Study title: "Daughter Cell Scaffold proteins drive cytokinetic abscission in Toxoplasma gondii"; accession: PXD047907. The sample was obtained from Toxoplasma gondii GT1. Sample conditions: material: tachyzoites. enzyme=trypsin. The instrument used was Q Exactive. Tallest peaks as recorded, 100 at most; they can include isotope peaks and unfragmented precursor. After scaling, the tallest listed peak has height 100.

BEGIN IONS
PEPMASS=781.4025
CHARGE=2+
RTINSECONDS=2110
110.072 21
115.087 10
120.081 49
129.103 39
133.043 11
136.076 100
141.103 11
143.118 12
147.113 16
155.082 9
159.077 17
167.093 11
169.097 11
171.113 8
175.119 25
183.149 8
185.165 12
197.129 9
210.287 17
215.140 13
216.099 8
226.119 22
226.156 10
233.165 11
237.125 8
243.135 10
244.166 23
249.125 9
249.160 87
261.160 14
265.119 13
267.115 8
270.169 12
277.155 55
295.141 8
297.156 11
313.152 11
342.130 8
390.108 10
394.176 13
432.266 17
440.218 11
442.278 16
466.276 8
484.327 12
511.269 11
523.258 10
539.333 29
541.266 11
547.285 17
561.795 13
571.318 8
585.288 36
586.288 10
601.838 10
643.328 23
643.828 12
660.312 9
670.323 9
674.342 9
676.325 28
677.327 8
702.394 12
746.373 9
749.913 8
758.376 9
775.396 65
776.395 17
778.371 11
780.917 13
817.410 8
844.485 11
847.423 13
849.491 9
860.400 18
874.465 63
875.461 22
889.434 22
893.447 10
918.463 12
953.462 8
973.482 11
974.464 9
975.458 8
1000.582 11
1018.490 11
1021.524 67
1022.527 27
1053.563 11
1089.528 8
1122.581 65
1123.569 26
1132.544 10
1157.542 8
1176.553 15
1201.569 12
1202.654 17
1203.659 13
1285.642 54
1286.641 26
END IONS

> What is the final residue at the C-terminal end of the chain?
That is lysine (K).

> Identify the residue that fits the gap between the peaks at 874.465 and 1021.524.
A difference of 147.059 is observed; it matches phenylalanine (F), residue mass 147.068.

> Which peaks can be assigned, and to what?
[(147.113, "y1 +K"), (547.285, "y4 +DRE"), (676.325, "y5 +E"), (775.396, "y6 +V"), (874.465, "y7 +V"), (1021.524, "y8 +F"), (511.269, "y8²⁺"), (1122.581, "y9 +T"), (561.795, "y9²⁺"), (1285.642, "y10 +Y"), (643.328, "y10²⁺"), (277.155, "b2 +YL"), (440.218, "b3 +Y"), (541.266, "b4 +T"), (129.103, "y1-H2O"), (758.376, "y6-NH3"), (523.258, "b4-H2O"), (670.323, "b5-H2O"), (249.160, "a2"), (237.125, "int(YT-CO)"), (249.125, "int(TF)"), (265.119, "int(YT)"), (120.081, "Imm-F"), (136.076, "Imm-Y"), (643.828, "y10²⁺ 13C"), (677.327, "y5 13C"), (776.395, "y6 13C"), (875.461, "y7 13C"), (1022.527, "y8 13C"), (1286.641, "y10 13C")]

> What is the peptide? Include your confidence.
YLYTFVVEDREK - 99%

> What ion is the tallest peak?
That's Imm-Y at m/z 136.076, in other words the immonium ion of tyrosine.